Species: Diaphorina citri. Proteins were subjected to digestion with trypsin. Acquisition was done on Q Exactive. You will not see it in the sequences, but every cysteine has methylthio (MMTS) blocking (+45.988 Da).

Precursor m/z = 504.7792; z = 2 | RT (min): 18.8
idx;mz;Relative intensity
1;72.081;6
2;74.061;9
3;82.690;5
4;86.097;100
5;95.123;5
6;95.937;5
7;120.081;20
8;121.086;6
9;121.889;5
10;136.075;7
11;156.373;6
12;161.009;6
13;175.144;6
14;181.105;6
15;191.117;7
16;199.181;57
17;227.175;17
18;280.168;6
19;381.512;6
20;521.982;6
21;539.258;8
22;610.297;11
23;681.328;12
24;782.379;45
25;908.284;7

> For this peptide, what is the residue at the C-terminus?
It is arginine (R).

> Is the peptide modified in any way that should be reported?
No, none to report.

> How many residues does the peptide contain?
Residue count: 9.

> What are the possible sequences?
{"IITAANSYR": 0.99}

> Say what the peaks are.
- T immonium, 74.061
- L/I immonium, 86.097
- Y immonium, 136.075
- a2, 199.181
- b2, 227.175
- y4, 539.258
- y5, 610.297
- y6, 681.328
- y7, 782.379

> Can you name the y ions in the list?
y4, y5, y6 and y7.

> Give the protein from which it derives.
Isocitrate dehydrogenase [NAD] subunit gamma, mitochondrial-like isoform X1 (LOC103516741, A0A1S4EKI7), residues 180 to 188.

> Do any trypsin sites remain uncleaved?
None present.